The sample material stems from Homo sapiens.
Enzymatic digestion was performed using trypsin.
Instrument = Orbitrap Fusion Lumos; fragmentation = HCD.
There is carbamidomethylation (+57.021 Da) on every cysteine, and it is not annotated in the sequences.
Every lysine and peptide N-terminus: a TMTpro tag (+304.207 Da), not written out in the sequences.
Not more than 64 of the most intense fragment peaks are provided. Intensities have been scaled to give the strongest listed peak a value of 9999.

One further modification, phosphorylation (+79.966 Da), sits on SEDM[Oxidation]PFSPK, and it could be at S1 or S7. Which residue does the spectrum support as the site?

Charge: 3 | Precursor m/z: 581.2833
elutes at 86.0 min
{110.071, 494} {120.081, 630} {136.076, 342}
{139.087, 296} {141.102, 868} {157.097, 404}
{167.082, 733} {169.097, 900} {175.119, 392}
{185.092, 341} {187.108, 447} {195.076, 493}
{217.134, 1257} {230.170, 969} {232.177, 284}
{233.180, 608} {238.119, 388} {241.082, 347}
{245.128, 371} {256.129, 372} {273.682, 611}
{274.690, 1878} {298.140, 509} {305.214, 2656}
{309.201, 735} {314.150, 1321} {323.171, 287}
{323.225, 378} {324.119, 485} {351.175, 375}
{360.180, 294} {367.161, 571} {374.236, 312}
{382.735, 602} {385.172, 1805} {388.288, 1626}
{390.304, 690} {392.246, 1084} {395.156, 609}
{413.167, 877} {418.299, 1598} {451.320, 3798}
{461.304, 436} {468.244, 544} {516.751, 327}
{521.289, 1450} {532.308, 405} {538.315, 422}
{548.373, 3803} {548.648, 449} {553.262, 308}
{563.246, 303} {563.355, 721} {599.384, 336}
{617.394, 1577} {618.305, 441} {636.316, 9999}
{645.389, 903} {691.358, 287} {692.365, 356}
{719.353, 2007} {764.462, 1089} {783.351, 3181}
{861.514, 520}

Modification site S7, peptide SEDM[Oxidation]PFS[Phospho]PK. Judged by b_2 at 521.289, b_3 at 636.316 and b_4 at 783.351, the fit is to S7 and not to S1.

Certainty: 99%
What each peak is: 636.32 (b_3), 548.37 (y_2), 451.32 (y_1), 783.35 (b_4), 305.21 (intact tag), 719.35 (b_4-CH4SO), 274.69 (y_2 2+), 617.39 (y_3-H3PO4), 521.29 (b_2), 217.13 (int PF-CO), 764.46 (y_4-H3PO4), 392.25 (b_1), 309.20 (y_3-H3PO4 2+), 120.08 (imm(F)), 382.74 (y_4-H3PO4 2+), 861.51 (y_5-H3PO4), 618.31 (b_3-H2O), 245.13 (int PF)